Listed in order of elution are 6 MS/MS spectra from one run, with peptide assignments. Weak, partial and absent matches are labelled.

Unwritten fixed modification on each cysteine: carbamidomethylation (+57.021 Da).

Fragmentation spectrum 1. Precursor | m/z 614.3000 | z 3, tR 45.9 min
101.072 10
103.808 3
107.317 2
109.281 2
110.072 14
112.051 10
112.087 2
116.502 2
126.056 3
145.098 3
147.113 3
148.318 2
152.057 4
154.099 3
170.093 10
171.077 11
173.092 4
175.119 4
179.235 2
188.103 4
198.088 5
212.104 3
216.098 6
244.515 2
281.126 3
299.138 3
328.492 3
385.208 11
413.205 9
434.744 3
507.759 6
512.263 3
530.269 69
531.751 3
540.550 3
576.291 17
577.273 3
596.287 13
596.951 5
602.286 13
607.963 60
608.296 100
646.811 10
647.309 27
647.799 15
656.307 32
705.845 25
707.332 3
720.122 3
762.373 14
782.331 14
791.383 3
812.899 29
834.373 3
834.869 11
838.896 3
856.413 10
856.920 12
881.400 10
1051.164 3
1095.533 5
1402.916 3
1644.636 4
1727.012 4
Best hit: QSTIVCHNRVDPNGSR selected as M+1 (0.90)
Formula: C73H122N28O26S
Theoretical neutral mass: 1838.8806 Da
Intensity explained: 71%
Bonds covered: 9 of 15
Source protein: DNA damage-binding protein 1 (DDB1, Q16531)
Precursor neutral mass: 1839.878 Da (M+1 peak)
Order not shown by the fragments: N8-D11, P12-S15
Identified fragments: 101.07 -> a1; 110.07 -> H immonium; 112.09 -> R-NH3 immonium; 175.12 -> y1; 188.10 -> a2; 198.09 -> b2-H2O; 212.10 -> internal PN; 216.10 -> b2; 299.14 -> b3-H2O; 413.21 -> b4-NH3; 507.76 -> y9++; 512.26 -> b5-NH3; 530.27 -> y5; 576.29 -> y10++; 607.96 -> p-H2O+++; 608.30 -> p-NH3+++; 646.81 -> b11-H2O++; 647.31 -> b11-NH3++; 647.80 -> y11-NH3++; 656.31 -> y11++; 705.85 -> y12++; 762.37 -> y13++; 812.90 -> y14++; 856.41 -> y15++; 856.92 -> y15++ isotope

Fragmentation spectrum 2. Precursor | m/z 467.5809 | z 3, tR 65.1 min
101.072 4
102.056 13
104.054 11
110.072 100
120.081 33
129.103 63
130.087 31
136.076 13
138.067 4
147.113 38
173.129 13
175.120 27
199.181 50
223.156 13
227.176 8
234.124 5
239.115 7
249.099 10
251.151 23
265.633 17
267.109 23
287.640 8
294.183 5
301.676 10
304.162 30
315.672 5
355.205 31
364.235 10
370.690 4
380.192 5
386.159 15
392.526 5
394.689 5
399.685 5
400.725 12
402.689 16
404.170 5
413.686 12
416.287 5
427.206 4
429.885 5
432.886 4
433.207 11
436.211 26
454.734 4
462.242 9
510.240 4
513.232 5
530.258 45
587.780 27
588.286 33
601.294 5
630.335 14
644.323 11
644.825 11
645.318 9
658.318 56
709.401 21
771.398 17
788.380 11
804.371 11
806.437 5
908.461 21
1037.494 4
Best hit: ILHQ[Deamidated]HLGAPEER (0.99)
Formula: C61H97N19O19
Theoretical neutral mass: 1399.7208 Da
Precursor error: +0.0 ppm
Intensity explained: 58%
Bonds covered: 11 of 11
Source protein: Myoferlin (MYOF, Q9NZM1)
Precursor neutral mass: 1399.721 Da
Order not shown by the fragments: none
Identified fragments: 102.06 -> E immonium; 110.07 -> H immonium; 175.12 -> y1; 199.18 -> a2; 223.16 -> internal LH-CO; 227.18 -> b2; 239.12 -> internal HQ[Deamidated]-CO; 251.15 -> internal LH; 265.63 -> y4++; 267.11 -> internal HQ[Deamidated]; 304.16 -> y2; 315.67 -> b5++; 364.24 -> b3; 380.19 -> internal LHQ[Deamidated]; 400.73 -> b7++; 404.17 -> internal HQ[Deamidated]H; 429.89 -> y11+++; 433.21 -> y3; 454.73 -> y8++; 513.23 -> y4-NH3; 530.26 -> y4; 587.78 -> y10++; 588.29 -> y10++ isotope; 601.29 -> y5; 630.34 -> b5; 644.32 -> y11++; 644.83 -> y11++ isotope; 658.32 -> y6; 771.40 -> y7; 908.46 -> y8; 1037.49 -> y9

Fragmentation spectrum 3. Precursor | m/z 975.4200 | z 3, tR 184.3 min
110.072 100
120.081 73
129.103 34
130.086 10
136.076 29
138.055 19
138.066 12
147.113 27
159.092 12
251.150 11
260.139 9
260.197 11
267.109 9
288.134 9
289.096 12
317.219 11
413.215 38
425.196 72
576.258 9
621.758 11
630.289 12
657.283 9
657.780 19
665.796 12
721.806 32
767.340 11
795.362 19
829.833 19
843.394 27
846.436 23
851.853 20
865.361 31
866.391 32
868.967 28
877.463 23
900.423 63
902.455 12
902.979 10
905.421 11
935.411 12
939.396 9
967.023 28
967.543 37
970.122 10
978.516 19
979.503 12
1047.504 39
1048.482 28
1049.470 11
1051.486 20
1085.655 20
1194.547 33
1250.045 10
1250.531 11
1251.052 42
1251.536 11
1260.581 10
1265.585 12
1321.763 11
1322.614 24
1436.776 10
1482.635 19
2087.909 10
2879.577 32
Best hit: TWHPEHFFCAQCGAFFGPEGFHEK selected as M+1 (0.75); else TWHPEHFFCAQ[Deamidated]CGAFFGPEGFHEK (0.15)
A deamidated peptide is hard to tell from a heavier isotope of the unmodified one.
Source protein: Paxillin (PXN, P49023)
Precursor neutral mass: 2923.238 Da (M+1 peak)
Identified fragments, assuming the first: 110.07 -> H immonium; 120.08 -> F immonium; 129.10 -> y1-H2O; 130.09 -> y1-NH3; 147.11 -> y1; 159.09 -> W immonium; 260.14 -> a2; 267.11 -> internal EH; 288.13 -> b2; 289.10 -> internal QC; 413.22 -> y3; 425.20 -> b3; 621.76 -> b9++; 657.28 -> b10++; 657.78 -> b10++ isotope; 829.83 -> b13++; 843.39 -> y7; 865.36 -> b14++; 900.42 -> y8; 935.41 -> b7; 1047.50 -> y9; 1194.55 -> y10; 1250.05 -> y21++; 1265.59 -> y11; 1322.61 -> y12; 1482.64 -> y13

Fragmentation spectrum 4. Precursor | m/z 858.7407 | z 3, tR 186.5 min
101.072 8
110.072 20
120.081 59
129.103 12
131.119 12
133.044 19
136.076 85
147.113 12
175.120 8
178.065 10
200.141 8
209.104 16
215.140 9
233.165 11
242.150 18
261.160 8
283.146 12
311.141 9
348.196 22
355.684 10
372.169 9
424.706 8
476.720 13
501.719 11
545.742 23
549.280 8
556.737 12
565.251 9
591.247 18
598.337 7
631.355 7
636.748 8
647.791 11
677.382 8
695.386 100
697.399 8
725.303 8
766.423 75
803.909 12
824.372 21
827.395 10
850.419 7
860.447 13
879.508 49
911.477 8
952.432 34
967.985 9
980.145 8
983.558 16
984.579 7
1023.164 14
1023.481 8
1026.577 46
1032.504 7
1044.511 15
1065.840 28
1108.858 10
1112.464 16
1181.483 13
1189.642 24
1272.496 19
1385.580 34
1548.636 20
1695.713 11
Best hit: [Gln->pyro-Glu]-QMPDNRVQCCLYFIAPSGHGLK (0.99)
Formula: C112H172N32O32S3
Theoretical neutral mass: 2573.1978 Da
Precursor error: +1.0 ppm
Intensity explained: 67%
Bonds covered: 12 of 21
Source protein: Septin-7 (SEPTIN7, Q16181)
Precursor neutral mass: 2573.200 Da
Order not shown by the fragments: Q1-R6, S17-L21
Identified fragments: 101.07 -> Q immonium; 110.07 -> H immonium; 120.08 -> F immonium; 129.10 -> y1-H2O; 133.04 -> C(cam) immonium; 136.08 -> Y immonium; 147.11 -> y1; 233.17 -> internal FI-CO; 261.16 -> internal FI; 283.15 -> internal YF-CO; 311.14 -> internal YF; 348.20 -> y7++; 476.72 -> b8++; 549.28 -> internal PSGHGL; 556.74 -> b9++; 598.34 -> y6; 636.75 -> b10++; 677.38 -> y7-H2O; 695.39 -> y7; 725.30 -> b6; 766.42 -> y8; 824.37 -> b7; 879.51 -> y9; 952.43 -> b8; 1026.58 -> y10; 1112.46 -> b9; 1189.64 -> y11; 1272.50 -> b10; 1385.58 -> b11; 1548.64 -> b12; 1695.71 -> b13

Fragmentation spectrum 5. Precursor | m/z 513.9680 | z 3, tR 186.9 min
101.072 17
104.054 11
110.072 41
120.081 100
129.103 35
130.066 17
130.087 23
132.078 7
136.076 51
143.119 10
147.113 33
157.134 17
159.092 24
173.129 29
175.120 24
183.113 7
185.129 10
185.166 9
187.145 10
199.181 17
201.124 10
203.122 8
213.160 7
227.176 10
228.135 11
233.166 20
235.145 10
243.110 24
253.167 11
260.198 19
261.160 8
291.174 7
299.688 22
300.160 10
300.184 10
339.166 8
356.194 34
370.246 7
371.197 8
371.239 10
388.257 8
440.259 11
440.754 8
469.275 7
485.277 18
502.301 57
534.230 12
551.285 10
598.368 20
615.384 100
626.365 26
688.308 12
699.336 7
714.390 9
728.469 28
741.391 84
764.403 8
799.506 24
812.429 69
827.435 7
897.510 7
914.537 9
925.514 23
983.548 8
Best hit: LRQN[Deamidated]LDALLNQLK (0.55); else LRQ[Deamidated]NLDALLNQLK (0.45)
Same sequence; the site is what is uncertain.
Source protein: Cytoplasmic dynein 1 heavy chain 1 (DYNC1H1, Q14204)
Precursor neutral mass: 1538.882 Da
Identified fragments, assuming the first: 101.07 -> Q immonium; 129.10 -> y1-H2O; 130.09 -> y1-NH3; 147.11 -> y1; 157.13 -> internal AL-CO; 185.13 -> internal AL; 199.18 -> internal LL-CO; 227.18 -> internal LL; 228.14 -> internal LN; 243.11 -> internal NQ; 253.17 -> b2-NH3; 260.20 -> y2; 356.19 -> internal LNQ; 370.25 -> y3-H2O; 371.20 -> b6++; 388.26 -> y3; 485.28 -> y4-NH3; 502.30 -> y4; 598.37 -> a5; 615.38 -> y5; 626.37 -> b5; 728.47 -> y6; 741.39 -> b6; 799.51 -> y7; 812.43 -> b7; 897.51 -> y8-NH3; 914.54 -> y8; 925.51 -> b8

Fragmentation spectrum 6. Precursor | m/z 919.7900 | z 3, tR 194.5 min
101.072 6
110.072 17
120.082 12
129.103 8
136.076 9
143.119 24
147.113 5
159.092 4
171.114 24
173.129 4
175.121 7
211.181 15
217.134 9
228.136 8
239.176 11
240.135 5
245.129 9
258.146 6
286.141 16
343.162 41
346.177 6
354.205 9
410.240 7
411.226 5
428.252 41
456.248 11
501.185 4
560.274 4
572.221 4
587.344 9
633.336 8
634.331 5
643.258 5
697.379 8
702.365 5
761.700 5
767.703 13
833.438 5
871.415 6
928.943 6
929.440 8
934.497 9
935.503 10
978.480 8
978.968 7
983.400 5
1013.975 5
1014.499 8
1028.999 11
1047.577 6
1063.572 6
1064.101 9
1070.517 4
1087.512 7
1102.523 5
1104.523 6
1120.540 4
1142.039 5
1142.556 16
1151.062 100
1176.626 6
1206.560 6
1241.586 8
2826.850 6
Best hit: GLDGIPFTVDATSQIHCIEDFHRK selected as M+1 (0.90)
Formula: C121H186N34O38S
Theoretical neutral mass: 2755.3388 Da
Intensity explained: 64%
Bonds covered: 13 of 23
Source protein: Thyroid receptor-interacting protein 6 (TRIP6, Q15654)
Precursor neutral mass: 2756.348 Da (M+1 peak)
Order not shown by the fragments: G1-L2, D10-I15, C17-E19, F21-R23
Identified fragments: 101.07 -> Q immonium; 110.07 -> H immonium; 120.08 -> F immonium; 129.10 -> y1-H2O; 143.12 -> a2; 147.11 -> y1; 171.11 -> b2; 217.13 -> internal PF-CO; 245.13 -> internal PF; 258.15 -> a3; 286.14 -> b3; 343.16 -> b4; 346.18 -> internal PFT; 428.25 -> a5; 456.25 -> b5; 560.27 -> internal PFTVD; 587.34 -> y4; 702.37 -> y5; 928.94 -> y15++; 929.44 -> y15++ isotope; 978.48 -> y16++; 1029.00 -> y17++; 1087.51 -> y8-NH3; 1102.52 -> y18++; 1104.52 -> y8; 1142.56 -> y19-NH3++; 1151.06 -> y19++; 1241.59 -> y9

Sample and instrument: Species of origin: Homo sapiens. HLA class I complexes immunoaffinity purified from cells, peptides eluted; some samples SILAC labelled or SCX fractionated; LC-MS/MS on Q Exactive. The sample: material: cells; extract: HLA class I bound peptides (immunoprecipitation); fraction: SCX fraction 3. How were the ions fragmented? By HCD.